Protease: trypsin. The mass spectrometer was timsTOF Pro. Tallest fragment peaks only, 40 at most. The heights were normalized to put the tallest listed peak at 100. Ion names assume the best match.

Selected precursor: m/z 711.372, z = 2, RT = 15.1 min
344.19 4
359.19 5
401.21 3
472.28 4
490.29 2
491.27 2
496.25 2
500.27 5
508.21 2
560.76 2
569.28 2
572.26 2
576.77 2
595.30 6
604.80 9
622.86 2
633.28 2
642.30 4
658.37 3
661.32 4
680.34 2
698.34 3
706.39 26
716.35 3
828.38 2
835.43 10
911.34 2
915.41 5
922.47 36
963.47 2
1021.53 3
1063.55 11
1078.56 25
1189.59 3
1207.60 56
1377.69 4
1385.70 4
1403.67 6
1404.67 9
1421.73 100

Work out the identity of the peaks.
{"359.19": "y3 +PDK", "496.25": "y4 +H", "706.39": "y6 +PL", "835.43": "y7 +E", "922.47": "y8 +S", "1021.53": "y9 +V", "1078.56": "y10 +G", "1207.60": "y11 +E", "344.19": "b3 +TIE", "401.21": "b4 +G", "500.27": "b5 +V", "716.35": "b7 +SE", "1063.55": "b10 +PLH", "1189.59": "y11-H2O", "595.30": "y11-H2O++", "698.34": "b7-H2O", "472.28": "a5", "1421.73": "parent"}

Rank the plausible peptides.
TIEGVSEPLHPDK, probability 99%

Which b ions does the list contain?
b3, b4, b5, b7 and b10.

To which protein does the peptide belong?
3-dehydrosphinganine reductase (AM588_10001427, A0A0W8CK92), residues 280 to 292 (shared; other genes: 2).